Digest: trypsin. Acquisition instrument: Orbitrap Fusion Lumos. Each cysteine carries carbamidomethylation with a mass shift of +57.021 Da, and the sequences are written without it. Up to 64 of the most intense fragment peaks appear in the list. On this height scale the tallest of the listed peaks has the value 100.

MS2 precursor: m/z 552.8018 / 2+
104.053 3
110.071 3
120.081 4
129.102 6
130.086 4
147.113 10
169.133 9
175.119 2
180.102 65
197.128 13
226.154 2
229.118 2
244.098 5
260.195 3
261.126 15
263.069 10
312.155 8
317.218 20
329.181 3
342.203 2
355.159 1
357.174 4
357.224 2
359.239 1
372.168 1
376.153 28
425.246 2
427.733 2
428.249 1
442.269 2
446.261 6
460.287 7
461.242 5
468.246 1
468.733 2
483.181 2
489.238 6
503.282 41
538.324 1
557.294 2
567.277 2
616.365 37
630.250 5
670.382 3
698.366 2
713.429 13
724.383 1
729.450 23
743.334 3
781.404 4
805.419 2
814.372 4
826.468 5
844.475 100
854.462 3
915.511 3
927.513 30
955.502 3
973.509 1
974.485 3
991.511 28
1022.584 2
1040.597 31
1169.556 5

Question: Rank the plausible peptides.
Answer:
1. LM[Oxidation]DLLGEGLK (firm)

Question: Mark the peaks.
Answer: imm(M) = 104.05 | y(1)-H2O = 129.10 | y(1)-NH3 = 130.09 | y(1) = 147.11 | b(2)-CH4SO = 197.13 | internal-DL = 229.12 | y(2) = 260.20 | b(2) = 261.13 | internal-M[Oxidation]D = 263.07 | b(3)-CH4SO = 312.16 | y(3) = 317.22 | internal-DLL = 342.20 | internal-LGEG = 357.17 | b(3) = 376.15 | y(4)-H2O = 428.25 | y(4) = 446.26 | a(4) = 461.24 | b(4) = 489.24 | y(5) = 503.28 | b(5)-CH4SO = 538.32 | y(6) = 616.37 | b(7)-CH4SO = 724.38 | y(7) = 729.45 | b(8)-CH4SO = 781.40 | y(8)-H2O = 826.47 | y(8) = 844.48 | y(9)-CH4SO = 927.51 | y(9)-H2O = 973.51 | y(9)-NH3 = 974.49 | y(9) = 991.51